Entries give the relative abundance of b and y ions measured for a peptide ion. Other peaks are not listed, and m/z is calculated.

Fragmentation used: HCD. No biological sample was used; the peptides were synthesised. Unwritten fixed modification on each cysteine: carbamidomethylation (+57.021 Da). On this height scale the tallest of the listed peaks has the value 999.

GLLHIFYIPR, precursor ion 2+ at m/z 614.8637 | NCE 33
171.113:90 b2;175.119:60 y1;272.172:182 y2;284.197:29 b3;385.256:77 y3
421.256:378 b4;473.269:520 y7^2;529.811:102 y8^2;534.340:165 b5;548.319:196 y4
586.353:13 y9^2;681.408:45 b6;695.388:999 y5;808.472:739 y6;844.472:42 b7
945.531:283 y7;957.556:22 b8;1058.615:40 y8

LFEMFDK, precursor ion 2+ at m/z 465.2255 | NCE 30
147.113:158 y1;261.160:227 b2;262.140:374 y2;390.202:42 b3;408.683:28 y6^2
409.208:427 y3;540.249:447 y4;669.291:999 y5;816.360:887 y6

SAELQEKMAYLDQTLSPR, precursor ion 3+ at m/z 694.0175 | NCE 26
159.076:259 b2;175.119:51 y1;272.172:312 y2;288.119:407 b3;351.201:75 y6^2
359.204:697 y3;401.203:145 b4;408.714:39 y7^2;459.223:18 b8^2;465.256:54 y8^2
472.288:549 y4;494.742:117 b9^2;529.262:99 b5;546.788:50 y9^2;573.336:722 y5
576.274:146 b10^2;582.306:15 y10^2;632.816:62 b11^2;658.304:167 b6;690.329:108 b12^2
701.394:501 y6;711.874:83 y12^2;754.359:43 b13^2;776.395:155 y13^2;786.399:75 b7
804.882:189 b14^2;816.421:999 y7;840.425:189 y14^2;896.967:278 y15^2;917.440:137 b8
929.505:313 y8;953.467:56 b17^2;961.488:238 y16^2;988.477:492 b9;1092.568:164 y9
1151.540:430 b10;1163.605:47 y10;1264.624:94 b11;1294.646:40 y11;1379.651:81 b12

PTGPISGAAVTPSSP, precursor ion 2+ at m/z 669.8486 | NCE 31
116.071:999 y1;199.108:111 b2;203.103:407 y2;387.187:415 y4;466.266:236 b5
488.235:174 y5;553.298:107 b6;752.394:205 b9;851.462:252 b10;952.510:425 b11

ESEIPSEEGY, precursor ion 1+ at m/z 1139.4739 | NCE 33
182.081:96 y1;217.082:197 b2;239.103:134 y2;346.124:593 b3;368.145:71 y3
459.209:33 b4;497.188:49 y4;556.261:37 b5;584.220:66 y5;643.293:4 b6
681.273:999 y6;772.336:9 b7;794.357:49 y7;901.379:7 b8

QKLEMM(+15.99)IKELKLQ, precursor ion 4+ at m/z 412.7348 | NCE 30
147.076:999 y1;257.161:74 b2;260.160:520 y2;340.204:27 y8^3;379.742:237 y6^2
383.884:31 y9^3;388.255:295 y3;436.284:109 y7^2;501.340:242 y4;507.291:96 y12^3
509.802:459 y8^2;575.322:342 y9^2;630.382:333 y5;630.838:208 b10^2;639.843:149 y10^2
696.385:211 y11^2;758.477:290 y6;871.561:62 y7

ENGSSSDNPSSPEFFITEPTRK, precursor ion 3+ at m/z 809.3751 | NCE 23
147.113:5 y1;244.093:67 b2;251.161:6 y4^2;301.114:30 b3;315.682:5 y5^2
366.206:39 y6^2;388.146:36 b4;422.748:49 y7^2;475.178:10 b5;496.282:40 y8^2
501.314:86 y4;562.210:5 b6;569.816:30 y9^2;630.357:36 y5;634.338:7 y10^2
677.237:24 b7;682.864:169 y11^2;726.380:96 y12^2;731.405:100 y6;769.896:76 y13^2
818.422:999 y14^2;844.489:44 y7;875.444:293 y15^2;932.957:237 y16^2;975.365:4 b10
976.473:278 y17^2;991.557:27 y8;1019.989:291 y18^2;1062.397:17 b11;1063.505:71 y19^2
1092.016:231 y20^2;1138.625:19 y9;1149.038:5 y21^2;1288.492:11 b13;1364.721:35 y11
1435.561:10 b14;1451.753:12 y12;1582.629:5 b15;1635.838:5 y14

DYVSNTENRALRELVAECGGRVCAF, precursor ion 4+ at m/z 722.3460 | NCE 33
166.086:926 y1;237.123:147 y2;279.098:571 b2;378.166:87 b3;397.154:46 y3
463.702:48 y8^2;693.351:52 y18^3;709.345:95 y6;710.352:57 b12^2;736.365:24 y19^3
766.366:403 y7;774.874:29 b13^2;797.721:99 b21^3;808.062:65 y21^3;812.390:29 y14^2
831.416:254 b14^2;837.073:967 y22^3;870.095:999 y23^3;880.950:127 b15^2;884.087:234 b23^3
916.469:221 b16^2;926.397:203 y8;980.990:226 b17^2;982.501:35 y17^2